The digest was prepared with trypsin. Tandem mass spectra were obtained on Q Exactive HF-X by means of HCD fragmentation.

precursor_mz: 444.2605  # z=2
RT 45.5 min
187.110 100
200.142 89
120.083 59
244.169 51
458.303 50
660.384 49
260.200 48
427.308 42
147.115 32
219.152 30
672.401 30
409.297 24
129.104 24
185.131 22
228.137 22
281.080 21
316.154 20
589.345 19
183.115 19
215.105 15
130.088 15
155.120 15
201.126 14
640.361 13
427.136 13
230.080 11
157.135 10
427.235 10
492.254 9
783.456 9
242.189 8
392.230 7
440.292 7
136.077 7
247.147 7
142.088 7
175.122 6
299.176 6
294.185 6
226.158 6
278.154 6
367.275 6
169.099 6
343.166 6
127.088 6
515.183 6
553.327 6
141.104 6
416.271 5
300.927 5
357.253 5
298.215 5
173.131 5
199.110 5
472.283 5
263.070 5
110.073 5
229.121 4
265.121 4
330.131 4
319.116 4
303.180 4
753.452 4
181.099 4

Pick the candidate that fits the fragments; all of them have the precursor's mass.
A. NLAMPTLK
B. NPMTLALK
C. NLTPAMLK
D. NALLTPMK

Result: A, NLAMPTLK.

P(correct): 0.99
Assigned peaks: {"147.115": "y(1)", "260.200": "y(2)", "458.303": "y(4)", "589.345": "y(5)", "660.384": "y(6)", "228.137": "b(2)", "299.176": "b(3)", "129.104": "y(1)-H2O", "130.088": "y(1)-NH3", "242.189": "y(2)-H2O", "440.292": "y(4)-H2O", "200.142": "a(2)"}